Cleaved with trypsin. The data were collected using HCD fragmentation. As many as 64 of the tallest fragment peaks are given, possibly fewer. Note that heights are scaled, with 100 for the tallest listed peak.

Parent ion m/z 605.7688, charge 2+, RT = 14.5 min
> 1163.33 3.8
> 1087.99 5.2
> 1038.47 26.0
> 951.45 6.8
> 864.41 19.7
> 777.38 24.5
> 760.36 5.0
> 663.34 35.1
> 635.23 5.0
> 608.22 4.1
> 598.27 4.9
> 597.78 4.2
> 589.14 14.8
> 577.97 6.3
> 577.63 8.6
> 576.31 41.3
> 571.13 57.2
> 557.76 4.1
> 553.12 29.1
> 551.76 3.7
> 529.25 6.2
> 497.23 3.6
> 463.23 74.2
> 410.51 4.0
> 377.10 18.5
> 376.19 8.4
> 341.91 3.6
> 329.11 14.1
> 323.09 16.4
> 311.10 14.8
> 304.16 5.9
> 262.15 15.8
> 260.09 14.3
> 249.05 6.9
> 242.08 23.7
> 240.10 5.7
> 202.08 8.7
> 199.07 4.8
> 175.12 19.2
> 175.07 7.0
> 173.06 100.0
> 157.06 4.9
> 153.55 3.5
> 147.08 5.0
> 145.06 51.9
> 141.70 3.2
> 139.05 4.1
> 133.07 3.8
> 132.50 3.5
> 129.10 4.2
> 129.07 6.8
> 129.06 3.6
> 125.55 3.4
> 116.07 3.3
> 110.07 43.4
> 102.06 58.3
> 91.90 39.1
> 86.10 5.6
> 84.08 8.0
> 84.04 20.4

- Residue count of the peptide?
  11 residues long.

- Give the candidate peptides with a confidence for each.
  (carb)-ESSSNSLSNSR
Assignment confidence: almost certain, 99%
Other possibilities: n/a

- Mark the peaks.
  84.04  imm(E-H2O)
86.10  imm(L/I)
102.06  imm(E)
145.06  a1
147.08  int(SS-CO)
157.06  int(SS-H2O)
173.06  b1
175.07  int(SS)
175.12  y1
202.08  int(SN)
242.08  b2-H2O
260.09  b2
262.15  y2
329.11  b3-H2O
376.19  y3
463.23  y4
576.31  y5
635.23  b6
663.34  y6
760.36  y7-NH3
864.41  y8
951.45  y9